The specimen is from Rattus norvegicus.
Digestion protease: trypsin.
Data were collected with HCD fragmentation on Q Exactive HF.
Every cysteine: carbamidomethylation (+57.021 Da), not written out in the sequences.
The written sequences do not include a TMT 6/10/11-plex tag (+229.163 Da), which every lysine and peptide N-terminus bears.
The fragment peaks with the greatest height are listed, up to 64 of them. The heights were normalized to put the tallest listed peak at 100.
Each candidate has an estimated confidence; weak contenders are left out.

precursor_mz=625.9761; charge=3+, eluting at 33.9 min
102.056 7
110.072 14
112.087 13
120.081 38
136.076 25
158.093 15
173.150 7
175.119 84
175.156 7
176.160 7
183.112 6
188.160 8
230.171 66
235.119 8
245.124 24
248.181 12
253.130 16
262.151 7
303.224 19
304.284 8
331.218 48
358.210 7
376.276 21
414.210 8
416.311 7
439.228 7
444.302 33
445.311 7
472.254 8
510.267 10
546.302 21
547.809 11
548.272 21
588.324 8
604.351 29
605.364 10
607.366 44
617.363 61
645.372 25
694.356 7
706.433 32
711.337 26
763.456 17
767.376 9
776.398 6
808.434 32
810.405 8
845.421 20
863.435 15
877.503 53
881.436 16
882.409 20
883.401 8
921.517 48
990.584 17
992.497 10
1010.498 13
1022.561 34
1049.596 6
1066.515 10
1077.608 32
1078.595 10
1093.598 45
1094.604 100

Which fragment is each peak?
102.056 = immonium E, 112.087 = immonium R-NH3, 136.076 = immonium Y, 158.093 = y1-NH3, 175.119 = y1, 230.171 = whole tag, 303.224 = a1, 331.218 = b1, 439.228 = y3, 510.267 = y4, 548.272 = b3, 711.337 = b4, 767.376 = y6, 810.405 = b5, 863.435 = b6-H2O, 881.436 = b6, 882.409 = y7, 1066.515 = y9

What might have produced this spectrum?
TGCYVALDQEAYTR
ID confidence: firm

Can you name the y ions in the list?
y1, y3, y4, y6, y7 and y9.

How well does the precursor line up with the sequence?
The theoretical m/z is 625.9751, which gives an error of +1.6 ppm.

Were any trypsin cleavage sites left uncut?
None.